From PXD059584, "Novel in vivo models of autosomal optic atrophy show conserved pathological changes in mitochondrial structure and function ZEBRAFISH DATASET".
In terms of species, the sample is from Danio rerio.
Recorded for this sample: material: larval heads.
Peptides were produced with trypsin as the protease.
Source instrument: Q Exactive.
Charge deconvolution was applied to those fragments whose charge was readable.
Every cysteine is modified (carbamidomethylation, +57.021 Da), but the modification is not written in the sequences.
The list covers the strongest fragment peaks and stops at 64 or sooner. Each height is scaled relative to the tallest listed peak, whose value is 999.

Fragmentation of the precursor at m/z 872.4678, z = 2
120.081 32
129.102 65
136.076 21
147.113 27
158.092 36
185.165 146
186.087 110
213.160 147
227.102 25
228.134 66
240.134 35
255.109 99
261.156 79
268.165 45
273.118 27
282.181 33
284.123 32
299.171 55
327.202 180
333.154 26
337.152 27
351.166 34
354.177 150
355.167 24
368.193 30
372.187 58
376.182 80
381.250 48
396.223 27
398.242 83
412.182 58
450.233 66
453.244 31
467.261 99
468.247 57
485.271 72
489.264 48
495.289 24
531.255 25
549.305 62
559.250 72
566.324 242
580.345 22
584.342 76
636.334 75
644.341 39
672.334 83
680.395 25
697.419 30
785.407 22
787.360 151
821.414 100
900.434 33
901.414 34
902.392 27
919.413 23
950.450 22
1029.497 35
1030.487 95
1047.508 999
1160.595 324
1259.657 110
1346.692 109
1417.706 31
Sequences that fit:
  VLNASVIPEGQFIDNK [0.99]
Molecular formula: C78H126N20O25
Calculated mass: 1742.9203 Da
Error: +0.4 ppm
Explained intensity: 79%
Cleavages seen: 13 of 15
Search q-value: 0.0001
Precursor neutral mass: 1742.921 Da
Order not fixed by the main ion series: V1-L2, G10-Q11
Fragment matches: immonium F (120.08); y_1-H2O (129.10); y_1 (147.11); int NA-CO (158.09); a_2 (185.17); int NA (186.09); b_2 (213.16); int PE (227.10); int LN (228.13); int NAS-H2O (255.11); y_2 (261.16); int NAS (273.12); int PEG (284.12); int LNA (299.17); b_3 (327.20); int GQF (333.15); int NASV (372.19); y_3 (376.18); b_4 (398.24); int PEGQ (412.18); b_5-H2O (467.26); b_5-NH3 (468.25); b_5 (485.27); y_4 (489.26); int PEGQF (559.25); b_6-H2O (566.32); b_6 (584.34); y_5 (636.33); int PEGQFI (672.33); b_7-NH3 (680.40); b_7 (697.42); y_7 (821.41); y_8 (950.45); y_9-H2O (1029.50); y_9-NH3 (1030.49); y_9 (1047.51); y_10 (1160.60); y_11 (1259.66); y_12 (1346.69)